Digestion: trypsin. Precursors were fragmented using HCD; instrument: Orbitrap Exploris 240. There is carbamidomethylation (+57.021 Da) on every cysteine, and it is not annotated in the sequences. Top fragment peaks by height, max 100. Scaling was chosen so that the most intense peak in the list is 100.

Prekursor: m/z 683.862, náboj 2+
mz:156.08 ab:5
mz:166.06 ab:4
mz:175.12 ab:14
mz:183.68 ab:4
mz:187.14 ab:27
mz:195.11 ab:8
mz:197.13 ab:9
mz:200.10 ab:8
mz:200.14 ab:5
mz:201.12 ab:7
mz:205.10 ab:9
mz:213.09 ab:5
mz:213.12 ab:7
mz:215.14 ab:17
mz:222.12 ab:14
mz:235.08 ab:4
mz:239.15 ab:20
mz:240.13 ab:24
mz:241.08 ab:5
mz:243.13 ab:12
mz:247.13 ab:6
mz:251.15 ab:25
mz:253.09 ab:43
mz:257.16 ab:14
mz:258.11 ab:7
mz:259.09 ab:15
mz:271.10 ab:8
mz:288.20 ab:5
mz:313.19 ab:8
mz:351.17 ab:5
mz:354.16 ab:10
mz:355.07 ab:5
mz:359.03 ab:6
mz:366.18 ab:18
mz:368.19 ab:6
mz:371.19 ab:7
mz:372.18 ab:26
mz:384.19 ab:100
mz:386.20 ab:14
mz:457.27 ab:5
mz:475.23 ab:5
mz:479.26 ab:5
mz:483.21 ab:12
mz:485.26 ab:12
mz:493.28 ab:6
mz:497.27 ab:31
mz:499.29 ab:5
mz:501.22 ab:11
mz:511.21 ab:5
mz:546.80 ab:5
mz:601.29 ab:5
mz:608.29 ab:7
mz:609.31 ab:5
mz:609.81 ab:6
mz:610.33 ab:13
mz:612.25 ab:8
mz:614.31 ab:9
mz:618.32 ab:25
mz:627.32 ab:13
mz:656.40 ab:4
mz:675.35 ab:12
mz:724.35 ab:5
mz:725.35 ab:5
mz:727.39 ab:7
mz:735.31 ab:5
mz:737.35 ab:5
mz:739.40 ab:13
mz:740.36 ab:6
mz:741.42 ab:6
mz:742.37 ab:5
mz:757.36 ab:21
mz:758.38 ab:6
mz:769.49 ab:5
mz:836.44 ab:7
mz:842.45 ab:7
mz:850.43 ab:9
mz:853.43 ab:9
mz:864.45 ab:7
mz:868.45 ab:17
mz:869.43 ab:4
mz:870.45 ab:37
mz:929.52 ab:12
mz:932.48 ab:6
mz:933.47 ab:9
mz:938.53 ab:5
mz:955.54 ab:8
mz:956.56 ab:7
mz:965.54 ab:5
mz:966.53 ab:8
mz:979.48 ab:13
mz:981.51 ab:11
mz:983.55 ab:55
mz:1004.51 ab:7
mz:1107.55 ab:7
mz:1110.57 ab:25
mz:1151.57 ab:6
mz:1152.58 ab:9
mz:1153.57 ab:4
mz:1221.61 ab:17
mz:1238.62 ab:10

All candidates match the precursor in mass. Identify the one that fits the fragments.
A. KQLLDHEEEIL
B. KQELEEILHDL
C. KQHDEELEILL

Final answer: B, KQELEEILHDL. Count of matched b and y ions: 5 for A, 14 for B and 4 for C.

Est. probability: 99%
Ions assigned:
internal EL-CO 215.14
b2-H2O 239.15
b2-NH3 240.13
internal EE-H2O 241.08
internal EL 243.13
y2 247.13
internal LH 251.15
internal HD 253.09
b2 257.16
internal QE 258.11
internal EE 259.09
internal ELE-H2O 354.16
y3-H2O 366.18
b3-H2O 368.19
internal QEL 371.19
internal ELE 372.18
y3 384.19
b3 386.20
y4-H2O 479.26
internal LEEI 485.26
internal EILH 493.28
y4 497.27
b4 499.29
internal ELEE 501.22
b10-H2O^2+ 609.31
b10-NH3^2+ 609.81
b10^2+ 618.32
precursor-NH3^2+ 675.35
y6 739.40
b6-NH3 740.36
b6 757.36
y7-H2O 850.43
b7-NH3 853.43
y7 868.45
b7 870.45
b8-H2O 965.54
b8-NH3 966.53
b8 983.55
y9 1110.57
y10-NH3 1221.61
y10 1238.62